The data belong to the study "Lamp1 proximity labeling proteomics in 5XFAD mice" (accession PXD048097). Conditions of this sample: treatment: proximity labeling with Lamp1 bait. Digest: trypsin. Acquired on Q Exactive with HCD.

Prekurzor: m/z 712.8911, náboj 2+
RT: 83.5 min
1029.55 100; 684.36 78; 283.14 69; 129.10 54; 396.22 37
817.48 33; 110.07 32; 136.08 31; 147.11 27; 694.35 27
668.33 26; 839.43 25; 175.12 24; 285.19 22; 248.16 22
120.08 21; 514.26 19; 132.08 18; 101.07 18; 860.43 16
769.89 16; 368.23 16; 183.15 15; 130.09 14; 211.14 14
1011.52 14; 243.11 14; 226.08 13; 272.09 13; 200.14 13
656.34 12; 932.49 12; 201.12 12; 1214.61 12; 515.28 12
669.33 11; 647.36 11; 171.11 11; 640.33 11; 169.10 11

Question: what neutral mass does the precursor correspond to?
From (m/z − 1.00728) × 2 we get 1423.768 Da.

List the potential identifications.
LPGQPN(deam)GLGAASITK
Est. probability: 0.99

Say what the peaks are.
Imm-Q = 101.07, y1-H2O = 129.10, y1-NH3 = 130.09, y1 = 147.11, a2 = 183.15, b2 = 211.14, y2 = 248.16, internal PGQ = 283.14, a4 = 368.23, b4 = 396.22, y11^2 = 515.28, y7 = 647.36, y14^2 = 656.34, y9 = 817.48, y10 = 932.49, y11-H2O = 1011.52, y11 = 1029.55, y13 = 1214.61

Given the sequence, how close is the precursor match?
The error is +0.4 ppm, given a calculated m/z of 712.8908.

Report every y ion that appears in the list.
y1, y2, y7, y9, y10, y11, y13 and y14.

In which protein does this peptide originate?
F-box/LRR-repeat protein 16 (Fbxl16, A2RT62), residues 23 to 37.